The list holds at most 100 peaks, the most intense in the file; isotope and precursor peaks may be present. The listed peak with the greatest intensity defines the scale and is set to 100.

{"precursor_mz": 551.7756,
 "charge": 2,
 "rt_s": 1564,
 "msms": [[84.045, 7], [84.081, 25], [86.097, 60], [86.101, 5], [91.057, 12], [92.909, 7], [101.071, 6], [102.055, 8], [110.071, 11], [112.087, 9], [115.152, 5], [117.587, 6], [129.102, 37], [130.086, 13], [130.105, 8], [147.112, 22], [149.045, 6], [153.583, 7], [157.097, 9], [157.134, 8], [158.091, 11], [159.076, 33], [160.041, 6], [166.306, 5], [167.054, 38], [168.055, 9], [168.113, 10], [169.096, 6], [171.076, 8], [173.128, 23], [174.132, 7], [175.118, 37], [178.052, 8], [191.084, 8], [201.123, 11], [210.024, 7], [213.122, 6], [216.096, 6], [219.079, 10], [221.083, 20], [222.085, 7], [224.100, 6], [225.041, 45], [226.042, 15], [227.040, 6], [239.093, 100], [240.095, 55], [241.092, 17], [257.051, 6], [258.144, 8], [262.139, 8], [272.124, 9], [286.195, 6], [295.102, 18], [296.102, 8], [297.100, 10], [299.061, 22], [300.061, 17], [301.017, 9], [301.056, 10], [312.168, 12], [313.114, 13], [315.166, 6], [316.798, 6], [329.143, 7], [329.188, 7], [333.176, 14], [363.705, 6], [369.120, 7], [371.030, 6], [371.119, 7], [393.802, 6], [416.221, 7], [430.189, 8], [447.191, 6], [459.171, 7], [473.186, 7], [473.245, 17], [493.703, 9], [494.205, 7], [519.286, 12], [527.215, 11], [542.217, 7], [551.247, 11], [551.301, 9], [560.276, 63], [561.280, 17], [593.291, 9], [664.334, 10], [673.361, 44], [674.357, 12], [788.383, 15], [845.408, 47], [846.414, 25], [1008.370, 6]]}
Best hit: TGVGDISGSPGR
Conf.: very high
Other possibilities: none
PTMs: none; Theoretical neutral mass: 1101.5415 Da; Precursor mass error: -4.4 ppm; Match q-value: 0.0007; Organism: Nitrospira moscoviensis; Precursor neutral mass: 1101.537 Da; Termini: one end was not made by the enzyme; Residues whose order the peaks leave open: T1-G2, P10-G11
Assigned peaks: 175.118 y1, 329.188 y3, 416.221 y4, 473.245 y5, 560.276 y6, 673.361 y7, 788.383 y8, 845.408 y9, 159.076 b2, 258.144 b3, 315.166 b4, 430.189 b5, 158.091 y1-NH3, 312.168 y3-NH3, 272.124 y6-NH3²⁺, 329.143 int GVGD, 86.097 Imm-L/I, 112.087 Imm-R-NH3, 561.280 y6+i, 846.414 y9+i

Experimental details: The analysed material came from Nitrospira moscoviensis. Recorded for this sample: run type: fraction series; strain: M-1; genome: NZ_CP011801.1; material: cells; medium: NOB mineral salts medium with nitrite; setting: membrane bioreactor, steady state; extract: soluble protein fraction, high pH reversed-phase fractionated; fraction: high pH fraction 2. The peptides result from digestion with trypsin. Acquisition instrument: Q Exactive.